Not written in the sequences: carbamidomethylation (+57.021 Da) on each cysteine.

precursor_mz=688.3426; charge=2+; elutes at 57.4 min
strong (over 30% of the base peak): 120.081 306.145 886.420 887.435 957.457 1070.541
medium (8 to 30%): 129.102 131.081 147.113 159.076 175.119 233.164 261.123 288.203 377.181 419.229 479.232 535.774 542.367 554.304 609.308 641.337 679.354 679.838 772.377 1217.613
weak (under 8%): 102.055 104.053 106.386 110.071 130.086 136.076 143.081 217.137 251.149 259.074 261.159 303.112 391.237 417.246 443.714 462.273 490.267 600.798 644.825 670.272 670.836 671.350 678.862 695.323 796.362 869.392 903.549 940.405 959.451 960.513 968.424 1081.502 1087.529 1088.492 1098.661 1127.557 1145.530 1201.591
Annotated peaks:
m/z 175.12: y(1) +R
m/z 288.20: y(2) +I
m/z 417.25: y(3) +E
m/z 554.30: y(4) +H
m/z 641.34: y(5) +S
m/z 772.38: y(6) +M
m/z 886.42: y(7) +N
m/z 443.71: y(7)++
m/z 957.46: y(8) +A
m/z 479.23: y(8)++
m/z 1070.54: y(9) +L
m/z 535.77: y(9)++
m/z 1217.61: y(10) +F
m/z 609.31: y(10)++
m/z 644.83: y(11)++ +A
m/z 159.08: b(2) +SA
m/z 306.15: b(3) +F
m/z 419.23: b(4) +L
m/z 490.27: b(5) +A
m/z 1088.49: b(10)
m/z 869.39: y(7)-NH3
m/z 600.80: y(10)-NH3++
m/z 131.08: a(2)
m/z 391.24: a(4)
m/z 462.27: a(5)
m/z 233.16: internal FL-CO
m/z 261.16: internal FL
m/z 102.06: imm. E
m/z 104.05: imm. M
m/z 110.07: imm. H
m/z 120.08: imm. F
Putative peptide: SAFLANMSHEIR
Confidence: 95%
Mods: none
Theoretical neutral mass: 1374.6714 Da
Precursor neutral mass: 1374.671 Da
Order not shown by the fragments: none

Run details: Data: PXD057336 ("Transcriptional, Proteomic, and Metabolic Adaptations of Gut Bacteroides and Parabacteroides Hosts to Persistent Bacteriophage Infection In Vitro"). The peptides result from digestion with trypsin. Acquired on Orbitrap Exploris 480 with HCD.